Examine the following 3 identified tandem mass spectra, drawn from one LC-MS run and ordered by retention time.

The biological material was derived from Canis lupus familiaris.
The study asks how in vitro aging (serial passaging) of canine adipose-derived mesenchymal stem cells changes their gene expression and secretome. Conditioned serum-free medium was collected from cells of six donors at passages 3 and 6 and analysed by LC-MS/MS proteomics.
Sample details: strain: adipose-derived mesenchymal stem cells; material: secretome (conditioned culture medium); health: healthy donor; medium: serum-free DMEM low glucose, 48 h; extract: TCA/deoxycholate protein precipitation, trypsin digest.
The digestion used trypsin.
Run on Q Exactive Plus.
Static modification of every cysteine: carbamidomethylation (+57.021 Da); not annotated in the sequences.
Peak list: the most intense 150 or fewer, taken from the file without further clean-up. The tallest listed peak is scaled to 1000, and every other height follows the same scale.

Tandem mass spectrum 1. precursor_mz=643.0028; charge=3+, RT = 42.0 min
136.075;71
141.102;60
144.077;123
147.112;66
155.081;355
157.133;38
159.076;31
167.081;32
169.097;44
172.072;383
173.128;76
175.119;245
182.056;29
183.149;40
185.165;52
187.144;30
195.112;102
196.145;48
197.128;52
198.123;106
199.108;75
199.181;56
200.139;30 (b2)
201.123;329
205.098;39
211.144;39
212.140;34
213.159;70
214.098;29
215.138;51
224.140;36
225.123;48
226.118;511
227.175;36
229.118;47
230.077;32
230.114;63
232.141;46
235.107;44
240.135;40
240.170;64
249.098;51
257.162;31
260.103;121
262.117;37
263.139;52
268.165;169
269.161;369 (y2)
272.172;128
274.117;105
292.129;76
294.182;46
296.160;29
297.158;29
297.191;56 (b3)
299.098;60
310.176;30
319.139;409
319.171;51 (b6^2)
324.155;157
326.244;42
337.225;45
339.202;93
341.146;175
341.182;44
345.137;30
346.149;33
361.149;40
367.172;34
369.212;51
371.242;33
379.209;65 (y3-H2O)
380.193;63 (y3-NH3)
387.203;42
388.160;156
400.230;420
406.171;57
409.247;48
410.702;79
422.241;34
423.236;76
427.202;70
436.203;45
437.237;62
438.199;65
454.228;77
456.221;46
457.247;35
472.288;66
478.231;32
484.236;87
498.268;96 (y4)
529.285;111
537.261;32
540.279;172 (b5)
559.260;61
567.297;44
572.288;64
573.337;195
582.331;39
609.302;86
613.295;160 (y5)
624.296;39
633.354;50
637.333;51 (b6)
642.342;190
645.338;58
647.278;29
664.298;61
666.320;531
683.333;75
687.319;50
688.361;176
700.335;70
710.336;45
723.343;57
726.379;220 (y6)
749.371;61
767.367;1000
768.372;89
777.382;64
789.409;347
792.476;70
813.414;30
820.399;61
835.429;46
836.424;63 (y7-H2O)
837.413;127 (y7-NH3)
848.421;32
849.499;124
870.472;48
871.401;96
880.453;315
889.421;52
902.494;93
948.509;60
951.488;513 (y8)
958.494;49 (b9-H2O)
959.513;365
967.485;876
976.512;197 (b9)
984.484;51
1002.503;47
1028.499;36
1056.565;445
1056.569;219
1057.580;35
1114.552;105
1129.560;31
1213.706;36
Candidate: KAPDQPPELPQLDTQHL
Probability correct: 0.99
Competing matches: none
Bond coverage: 9 of 16
Species: Canis lupus
Residues the ladder does not order: K1-A2, D4-Q5, P7-L9, P10-Q11, T14-Q15, H16-L17
Probably co-isolated: DIPGLTDTTVPR/2 at m/z 642.84, with y1 (175.119) | b2 (229.118) | y2 (272.172) | y3 (371.242) | y4 (472.288) | y5 (573.337) | y6 (688.361) | y7 (789.409) | y8 (902.494) | y9 (959.513) | y10 (1056.569)

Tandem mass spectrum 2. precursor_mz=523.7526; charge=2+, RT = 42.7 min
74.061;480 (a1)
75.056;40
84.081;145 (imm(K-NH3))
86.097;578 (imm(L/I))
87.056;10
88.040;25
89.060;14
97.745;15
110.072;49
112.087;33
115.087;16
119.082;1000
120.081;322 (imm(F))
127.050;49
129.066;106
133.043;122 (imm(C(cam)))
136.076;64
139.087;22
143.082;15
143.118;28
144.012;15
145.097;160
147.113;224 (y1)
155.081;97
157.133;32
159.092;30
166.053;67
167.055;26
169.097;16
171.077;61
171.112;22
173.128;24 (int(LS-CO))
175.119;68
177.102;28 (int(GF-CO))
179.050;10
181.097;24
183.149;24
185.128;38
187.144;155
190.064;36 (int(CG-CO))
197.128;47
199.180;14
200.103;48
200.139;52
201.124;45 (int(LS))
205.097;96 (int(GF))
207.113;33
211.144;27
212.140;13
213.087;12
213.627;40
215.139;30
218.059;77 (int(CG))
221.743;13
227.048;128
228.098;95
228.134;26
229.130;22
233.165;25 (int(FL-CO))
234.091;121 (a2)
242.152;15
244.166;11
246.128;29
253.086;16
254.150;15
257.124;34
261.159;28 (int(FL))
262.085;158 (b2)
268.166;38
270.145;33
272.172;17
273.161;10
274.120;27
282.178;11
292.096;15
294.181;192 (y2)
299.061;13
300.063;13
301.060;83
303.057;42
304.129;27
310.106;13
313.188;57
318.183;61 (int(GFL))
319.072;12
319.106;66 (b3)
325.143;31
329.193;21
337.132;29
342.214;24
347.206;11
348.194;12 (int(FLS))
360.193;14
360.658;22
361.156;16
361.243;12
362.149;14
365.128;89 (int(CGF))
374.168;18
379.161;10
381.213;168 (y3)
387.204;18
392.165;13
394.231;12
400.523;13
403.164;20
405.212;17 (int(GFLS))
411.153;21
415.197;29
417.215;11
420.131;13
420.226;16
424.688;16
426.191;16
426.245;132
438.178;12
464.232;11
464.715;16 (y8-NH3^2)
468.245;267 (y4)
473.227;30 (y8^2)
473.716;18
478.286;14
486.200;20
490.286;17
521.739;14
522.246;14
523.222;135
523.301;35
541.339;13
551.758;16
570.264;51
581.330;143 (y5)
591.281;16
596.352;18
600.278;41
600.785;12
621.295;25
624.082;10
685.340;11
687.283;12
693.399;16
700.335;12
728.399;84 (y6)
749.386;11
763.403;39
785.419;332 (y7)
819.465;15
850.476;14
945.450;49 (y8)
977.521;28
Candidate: TCGFLSSFK
Probability correct: 0.99
Competing matches: none
Bond coverage: 8 of 8
Species: Canis lupus
Residues the ladder does not order: none

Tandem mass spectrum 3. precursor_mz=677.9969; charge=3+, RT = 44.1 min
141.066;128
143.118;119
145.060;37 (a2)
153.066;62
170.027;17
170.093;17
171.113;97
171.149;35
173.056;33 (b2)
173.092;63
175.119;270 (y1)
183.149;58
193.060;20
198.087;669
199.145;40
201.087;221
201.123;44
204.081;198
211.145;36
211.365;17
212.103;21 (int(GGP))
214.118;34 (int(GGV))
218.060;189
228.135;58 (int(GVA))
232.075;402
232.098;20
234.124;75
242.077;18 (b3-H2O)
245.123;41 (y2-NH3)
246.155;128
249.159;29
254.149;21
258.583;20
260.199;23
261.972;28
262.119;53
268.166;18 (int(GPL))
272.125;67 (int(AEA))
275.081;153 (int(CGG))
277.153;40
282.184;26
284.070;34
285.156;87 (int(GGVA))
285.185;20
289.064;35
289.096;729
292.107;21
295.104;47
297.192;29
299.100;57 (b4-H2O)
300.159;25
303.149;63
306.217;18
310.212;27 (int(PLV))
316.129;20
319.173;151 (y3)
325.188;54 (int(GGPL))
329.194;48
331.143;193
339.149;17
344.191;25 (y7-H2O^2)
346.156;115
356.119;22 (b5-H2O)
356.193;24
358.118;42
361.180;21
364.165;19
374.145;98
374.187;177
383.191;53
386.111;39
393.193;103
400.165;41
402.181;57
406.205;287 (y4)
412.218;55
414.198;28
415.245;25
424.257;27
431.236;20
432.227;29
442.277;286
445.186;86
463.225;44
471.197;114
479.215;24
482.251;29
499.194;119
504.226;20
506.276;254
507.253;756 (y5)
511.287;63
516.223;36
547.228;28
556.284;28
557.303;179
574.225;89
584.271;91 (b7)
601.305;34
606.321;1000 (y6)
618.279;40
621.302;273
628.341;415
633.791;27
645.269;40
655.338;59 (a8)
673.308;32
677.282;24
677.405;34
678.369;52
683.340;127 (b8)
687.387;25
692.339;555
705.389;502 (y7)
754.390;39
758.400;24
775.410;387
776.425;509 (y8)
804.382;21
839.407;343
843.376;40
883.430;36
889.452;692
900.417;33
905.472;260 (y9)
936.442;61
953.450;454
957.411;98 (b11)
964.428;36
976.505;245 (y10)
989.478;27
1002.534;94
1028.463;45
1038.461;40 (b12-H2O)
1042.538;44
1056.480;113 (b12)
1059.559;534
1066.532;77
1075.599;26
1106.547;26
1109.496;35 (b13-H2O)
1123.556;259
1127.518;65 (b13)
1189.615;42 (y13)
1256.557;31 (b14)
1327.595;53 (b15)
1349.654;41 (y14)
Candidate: GDSGGPLVCGGVAEAVVTSGSR
Probability correct: 0.99
Competing matches: none
Bond coverage: 14 of 21
Species: Canis lupus
Residues the ladder does not order: G1-D2, S3-L7, G20-S21
Probably co-isolated: ACGLNFADLM[+15.9949]AR/2 at m/z 677.82, with b2 (232.075) | y2 (246.155) | b3 (289.096) | y3 (393.193) | b4 (402.181) | y4 (506.276) | b5 (516.223) | y5 (621.302) | y6 (692.339) | y7 (839.407) | y8 (953.450) | y9 (1066.532) | y10 (1123.556)